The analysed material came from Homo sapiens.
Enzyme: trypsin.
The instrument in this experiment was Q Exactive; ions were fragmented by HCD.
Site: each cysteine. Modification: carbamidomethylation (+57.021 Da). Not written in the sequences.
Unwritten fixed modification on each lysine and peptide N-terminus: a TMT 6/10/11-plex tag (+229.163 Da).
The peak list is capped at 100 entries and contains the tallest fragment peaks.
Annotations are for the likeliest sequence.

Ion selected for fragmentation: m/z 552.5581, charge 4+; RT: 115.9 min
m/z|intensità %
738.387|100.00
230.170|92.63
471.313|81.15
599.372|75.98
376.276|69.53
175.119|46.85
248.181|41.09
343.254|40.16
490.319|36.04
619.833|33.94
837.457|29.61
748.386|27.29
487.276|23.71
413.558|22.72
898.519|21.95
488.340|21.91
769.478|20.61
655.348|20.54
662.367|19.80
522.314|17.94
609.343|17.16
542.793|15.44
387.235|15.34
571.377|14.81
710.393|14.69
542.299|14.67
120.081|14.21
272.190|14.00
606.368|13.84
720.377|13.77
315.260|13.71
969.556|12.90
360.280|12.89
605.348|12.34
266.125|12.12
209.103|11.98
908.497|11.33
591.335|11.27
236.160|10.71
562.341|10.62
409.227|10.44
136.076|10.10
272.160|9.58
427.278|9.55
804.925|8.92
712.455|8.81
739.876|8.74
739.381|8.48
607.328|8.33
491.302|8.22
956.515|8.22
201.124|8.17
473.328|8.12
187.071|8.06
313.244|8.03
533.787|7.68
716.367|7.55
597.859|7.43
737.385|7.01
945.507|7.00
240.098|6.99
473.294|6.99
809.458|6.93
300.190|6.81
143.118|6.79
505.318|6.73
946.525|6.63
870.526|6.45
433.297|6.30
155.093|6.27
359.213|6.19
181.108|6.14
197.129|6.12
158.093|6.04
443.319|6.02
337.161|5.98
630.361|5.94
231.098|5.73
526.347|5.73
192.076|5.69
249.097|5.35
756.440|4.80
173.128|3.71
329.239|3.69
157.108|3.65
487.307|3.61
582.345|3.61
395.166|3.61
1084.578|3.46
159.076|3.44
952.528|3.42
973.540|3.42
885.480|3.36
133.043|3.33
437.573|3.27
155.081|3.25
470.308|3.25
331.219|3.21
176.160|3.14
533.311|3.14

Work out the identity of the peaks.
y_1-H2O = 157.108 | y_1-NH3 = 158.093 | internal GE-CO = 159.076 | y_1 = 175.119 | internal AH-CO = 181.108 | internal GE = 187.071 | internal AH = 209.103 | whole tag = 230.170 | internal ET = 231.098 | internal HQ = 266.125 | y_4^2 = 272.190 | a_1 = 315.260 | y_2 = 331.219 | internal AHQ = 337.161 | b_1 = 343.254 | y_6^2 = 387.235 | internal GEAH = 395.166 | y_10^3 = 413.558 | y_3-NH3 = 427.278 | a_2 = 443.319 | b_2 = 471.313 | y_8^2 = 487.276 | y_4-NH3 = 526.347 | y_9-H2O^2 = 542.299 | y_9-NH3^2 = 542.793 | a_3 = 571.377 | b_3-NH3 = 582.345 | b_3 = 599.372 | y_10^2 = 619.833 | y_11^2 = 655.348 | b_4 = 712.455 | y_13-H2O^2 = 739.381 | y_13-NH3^2 = 739.876 | y_13^2 = 748.386 | y_6-NH3 = 756.440 | b_5 = 769.478 | y_14^2 = 804.925 | a_6 = 870.526 | y_7-NH3 = 885.480 | b_6 = 898.519 | b_7-NH3 = 952.528 | y_8-NH3 = 956.515 | b_7 = 969.556 | y_8 = 973.540 | y_9-NH3 = 1084.578

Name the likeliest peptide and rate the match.
#1 LQQLGEAHQAETEVLRR, 0.99

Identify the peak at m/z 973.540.
m/z 973.540, ion y_8, the last 8 residues (AETEVLRR), charge 1+.